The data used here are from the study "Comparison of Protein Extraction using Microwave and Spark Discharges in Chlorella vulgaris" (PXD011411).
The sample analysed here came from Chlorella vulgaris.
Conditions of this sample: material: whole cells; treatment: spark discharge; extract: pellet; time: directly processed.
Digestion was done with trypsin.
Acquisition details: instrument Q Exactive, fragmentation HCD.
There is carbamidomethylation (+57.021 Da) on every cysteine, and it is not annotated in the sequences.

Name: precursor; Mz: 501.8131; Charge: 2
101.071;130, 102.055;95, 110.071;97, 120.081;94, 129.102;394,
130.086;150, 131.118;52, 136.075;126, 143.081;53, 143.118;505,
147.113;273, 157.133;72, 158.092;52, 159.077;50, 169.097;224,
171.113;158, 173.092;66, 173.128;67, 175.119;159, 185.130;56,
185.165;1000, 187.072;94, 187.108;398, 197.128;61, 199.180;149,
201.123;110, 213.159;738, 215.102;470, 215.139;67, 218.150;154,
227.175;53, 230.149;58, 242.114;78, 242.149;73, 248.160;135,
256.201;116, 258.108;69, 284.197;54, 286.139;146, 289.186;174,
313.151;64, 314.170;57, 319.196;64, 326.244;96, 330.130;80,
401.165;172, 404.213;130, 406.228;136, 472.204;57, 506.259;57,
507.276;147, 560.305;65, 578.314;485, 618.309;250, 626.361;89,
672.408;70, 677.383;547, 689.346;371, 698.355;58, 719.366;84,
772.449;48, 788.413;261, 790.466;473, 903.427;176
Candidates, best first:
* VLIVATSATK - 0.99
PTMs: none
Precursor error: -0.4 ppm
Share of listed intensity explained: 44%
Precursor neutral mass: 1001.612 Da
Fragment matches: [(129.102, "y1-H2O"), (130.086, "y1-NH3"), (147.113, "y1"), (185.165, "a2"), (213.159, "b2"), (230.149, "y2-H2O"), (248.160, "y2"), (284.197, "IVA internal"), (319.196, "y3"), (326.244, "b3"), (406.228, "y4"), (507.276, "y5"), (560.305, "y6-H2O"), (578.314, "y6"), (677.383, "y7"), (772.449, "y8-H2O"), (790.466, "y8")]
Probably co-isolated: VDVADVDAAK, 2+, precursor 501.76. Ions: b2 215.102, y2 218.150, y3 289.186, b3 314.170, y4 404.213, y6 618.309, y7 689.346, y8 788.413